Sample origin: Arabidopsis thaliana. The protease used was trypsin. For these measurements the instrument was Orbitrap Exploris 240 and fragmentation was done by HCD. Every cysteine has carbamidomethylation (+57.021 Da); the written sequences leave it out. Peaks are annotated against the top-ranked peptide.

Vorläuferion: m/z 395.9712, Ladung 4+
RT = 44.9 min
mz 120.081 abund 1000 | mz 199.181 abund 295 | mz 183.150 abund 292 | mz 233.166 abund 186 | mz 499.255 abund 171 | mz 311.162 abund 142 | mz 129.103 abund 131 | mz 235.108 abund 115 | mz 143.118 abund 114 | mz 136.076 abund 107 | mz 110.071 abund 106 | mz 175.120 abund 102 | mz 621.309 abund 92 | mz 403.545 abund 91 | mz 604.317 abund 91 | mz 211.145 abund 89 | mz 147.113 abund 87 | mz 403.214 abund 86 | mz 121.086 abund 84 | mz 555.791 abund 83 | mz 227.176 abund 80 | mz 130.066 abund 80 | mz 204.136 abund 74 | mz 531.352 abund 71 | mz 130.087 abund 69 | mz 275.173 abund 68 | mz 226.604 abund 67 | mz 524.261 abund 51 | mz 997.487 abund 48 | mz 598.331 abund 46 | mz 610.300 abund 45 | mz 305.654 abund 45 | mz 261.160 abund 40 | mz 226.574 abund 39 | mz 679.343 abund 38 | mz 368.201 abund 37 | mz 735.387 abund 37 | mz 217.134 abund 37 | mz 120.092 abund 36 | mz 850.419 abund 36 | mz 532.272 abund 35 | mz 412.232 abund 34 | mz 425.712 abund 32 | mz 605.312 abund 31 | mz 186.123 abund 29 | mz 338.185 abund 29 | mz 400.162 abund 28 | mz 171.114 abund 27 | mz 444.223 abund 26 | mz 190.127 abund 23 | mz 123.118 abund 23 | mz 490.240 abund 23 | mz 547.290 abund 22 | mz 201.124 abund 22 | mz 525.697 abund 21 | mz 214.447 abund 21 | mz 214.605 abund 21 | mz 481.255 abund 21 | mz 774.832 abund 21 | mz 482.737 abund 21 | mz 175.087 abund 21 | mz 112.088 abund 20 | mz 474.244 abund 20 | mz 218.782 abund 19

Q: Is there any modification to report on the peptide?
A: No.

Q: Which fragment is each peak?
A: {"147.113": "y1+", "204.136": "y2+", "275.173": "y3+", "412.232": "y4+", "598.331": "y6+", "735.387": "y7+", "368.201": "y7++", "850.419": "y8+", "425.712": "y8++", "997.487": "y9+", "555.791": "y10++", "604.317": "y11++", "403.214": "y11+++", "227.176": "b2+", "129.103": "y1-H2O+", "130.087": "y1-NH3+", "186.123": "y2-H2O+", "481.255": "y5-H2O+", "490.240": "y9-H2O++", "199.181": "a2+", "183.150": "int PI-CO", "211.145": "int PI", "233.166": "int LF-CO", "261.160": "int LF", "400.162": "int FDH", "610.300": "int PIFDH", "110.071": "H immonium", "120.081": "F immonium", "121.086": "F immonium isotope", "403.545": "y11+++ isotope"}

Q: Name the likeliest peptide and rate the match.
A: ILFPIFDHVSHAGK
Est. probability: 0.99

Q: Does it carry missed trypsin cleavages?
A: No missed cleavages.

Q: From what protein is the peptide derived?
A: Brefeldin A-inhibited guanine nucleotide-exchange protein 5 (BIG5, F4IXW2), residues 1281 to 1294; number of other genes with the same peptide: 4.